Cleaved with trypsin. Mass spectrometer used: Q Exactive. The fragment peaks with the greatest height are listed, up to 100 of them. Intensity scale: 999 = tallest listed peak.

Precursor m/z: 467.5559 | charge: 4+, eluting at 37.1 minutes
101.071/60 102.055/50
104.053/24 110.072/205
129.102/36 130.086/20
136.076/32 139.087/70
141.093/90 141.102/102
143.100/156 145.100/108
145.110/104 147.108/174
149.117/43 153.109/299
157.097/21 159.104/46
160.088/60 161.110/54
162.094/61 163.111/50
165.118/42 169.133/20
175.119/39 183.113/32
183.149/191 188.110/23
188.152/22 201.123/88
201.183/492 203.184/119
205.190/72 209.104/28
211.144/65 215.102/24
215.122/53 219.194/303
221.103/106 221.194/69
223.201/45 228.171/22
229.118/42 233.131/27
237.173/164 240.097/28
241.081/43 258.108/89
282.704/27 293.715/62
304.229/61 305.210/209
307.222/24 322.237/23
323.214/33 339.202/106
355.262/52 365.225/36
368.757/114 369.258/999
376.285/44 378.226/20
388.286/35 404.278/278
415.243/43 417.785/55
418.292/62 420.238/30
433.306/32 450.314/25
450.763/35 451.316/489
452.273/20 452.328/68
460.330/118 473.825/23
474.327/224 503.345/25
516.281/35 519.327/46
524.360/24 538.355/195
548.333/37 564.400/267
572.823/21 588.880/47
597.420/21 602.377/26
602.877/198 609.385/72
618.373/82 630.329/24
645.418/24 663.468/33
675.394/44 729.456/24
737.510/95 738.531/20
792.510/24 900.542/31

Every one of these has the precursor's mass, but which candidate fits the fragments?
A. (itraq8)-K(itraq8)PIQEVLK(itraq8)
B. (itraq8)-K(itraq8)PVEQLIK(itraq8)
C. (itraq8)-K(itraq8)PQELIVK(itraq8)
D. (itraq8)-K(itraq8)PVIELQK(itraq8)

A
b and y ions matched to peaks: 11 for A, 6 for B, 6 for C and 4 for D.

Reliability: 99%
Fragment annotation:
y1: 451.316
y2: 564.400
y2(2+): 282.704
y3: 663.468
y4: 792.510
b1: 737.510
b1(2+): 369.258
b2(2+): 417.785
b3(2+): 474.327
b4(2+): 538.355
b5(2+): 602.877
y1-H2O: 433.306
y5-NH3(2+): 452.273
int(PIQ): 339.202
imm(Q): 101.071
imm(E): 102.055
intact tag: 305.210